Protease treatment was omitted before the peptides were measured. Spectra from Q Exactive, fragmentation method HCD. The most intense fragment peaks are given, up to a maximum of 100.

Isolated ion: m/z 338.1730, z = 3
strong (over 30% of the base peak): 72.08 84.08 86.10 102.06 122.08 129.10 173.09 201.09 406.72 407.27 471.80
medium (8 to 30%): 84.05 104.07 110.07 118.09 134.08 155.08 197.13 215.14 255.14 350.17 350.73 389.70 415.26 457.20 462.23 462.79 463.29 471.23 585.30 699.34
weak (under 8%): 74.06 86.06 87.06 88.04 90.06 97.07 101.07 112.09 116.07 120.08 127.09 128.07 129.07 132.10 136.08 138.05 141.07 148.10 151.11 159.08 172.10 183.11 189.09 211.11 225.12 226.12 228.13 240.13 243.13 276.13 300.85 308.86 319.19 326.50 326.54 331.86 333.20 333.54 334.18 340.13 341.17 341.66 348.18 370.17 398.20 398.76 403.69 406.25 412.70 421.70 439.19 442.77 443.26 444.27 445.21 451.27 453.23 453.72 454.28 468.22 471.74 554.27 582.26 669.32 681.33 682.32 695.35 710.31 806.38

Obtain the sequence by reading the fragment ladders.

A neutral mass of 1011.497 Da follows from the precursor at m/z 338.1730 with charge 3+.

y ions, from the C-terminus, starting at water plus a proton (19.018):
y1 118.09: +99.07 = V
y2 255.14: +137.05 = H
y3 370.17: +115.03 = D
y4 457.20: +87.03 = S
y5 585.30: +128.10 = K
y6 699.34: +114.04 = N
MH+ exceeds the last y ion by 313.16, corresponding to an open gap

Partial sequence: <gap 313.16>NKSDHV.

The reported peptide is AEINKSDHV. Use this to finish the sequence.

- AEI: calculated 313.164, observed 313.16
The peptide's calculated mass is 1011.499 Da.

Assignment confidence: confident
Fragment assignments:
immonium V: 72.08
immonium E-H2O: 84.05
immonium K-NH3: 84.08
immonium L/I: 86.10
immonium N: 87.06
immonium D: 88.04
immonium E: 102.06
immonium H: 110.07
y(1): 118.09
a(2): 173.09
b(2): 201.09
EI-CO internal: 215.14
EI-H2O internal: 225.12
IN internal: 228.13
EI internal: 243.13
y(2): 255.14
SDH internal: 340.13
y(6)-H2O++: 341.17
y(6)-NH3++: 341.66
y(6)++: 350.17
y(3): 370.17
y(7)-NH3++: 398.20
y(7)++: 406.72
y(4)-H2O: 439.19
INKS internal: 443.26
NKSD internal: 445.21
y(4): 457.20
y(8)-H2O++: 462.23
KSDH internal: 468.22
y(8)++: 471.23
y(5): 585.30
y(6)-H2O: 681.33
y(6)-NH3: 682.32
y(6): 699.34